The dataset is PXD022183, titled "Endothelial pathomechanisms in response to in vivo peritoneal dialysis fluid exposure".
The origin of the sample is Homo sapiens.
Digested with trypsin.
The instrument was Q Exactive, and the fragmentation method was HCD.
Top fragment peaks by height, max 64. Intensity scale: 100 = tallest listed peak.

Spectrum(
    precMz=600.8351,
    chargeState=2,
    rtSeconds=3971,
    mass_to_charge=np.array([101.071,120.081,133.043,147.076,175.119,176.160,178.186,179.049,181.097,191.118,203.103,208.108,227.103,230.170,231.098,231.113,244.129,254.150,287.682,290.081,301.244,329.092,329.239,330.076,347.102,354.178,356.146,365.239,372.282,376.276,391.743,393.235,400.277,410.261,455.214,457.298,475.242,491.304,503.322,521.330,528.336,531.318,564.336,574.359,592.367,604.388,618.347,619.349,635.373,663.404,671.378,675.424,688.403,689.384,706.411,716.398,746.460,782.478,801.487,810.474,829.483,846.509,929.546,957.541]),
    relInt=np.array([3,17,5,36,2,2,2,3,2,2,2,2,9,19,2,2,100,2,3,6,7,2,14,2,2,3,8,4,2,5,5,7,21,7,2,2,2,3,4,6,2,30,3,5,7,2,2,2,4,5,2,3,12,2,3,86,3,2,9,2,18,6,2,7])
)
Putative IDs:
1. (+229.16)-VAMANIQPQ: 0.99
Theoretical neutral mass: 1199.6535 Da
Share of listed intensity explained: 70%
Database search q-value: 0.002
Protein's organism: Homo sapiens
Measured neutral mass: 1199.656 Da
Residues the ladder does not order: A4-N5
Assigned peaks:
m/z 101.071: immonium Q
m/z 147.076: y1
m/z 227.103: y2-NH3
m/z 230.170: intact tag
m/z 244.129: y2
m/z 301.244: a1
m/z 329.239: b1
m/z 354.178: y3-H2O
m/z 372.282: a2
m/z 400.277: b2
m/z 503.322: a3
m/z 531.318: b3
m/z 688.403: a5
m/z 716.398: b5
m/z 801.487: a6
m/z 829.483: b6
m/z 929.546: a7
m/z 957.541: b7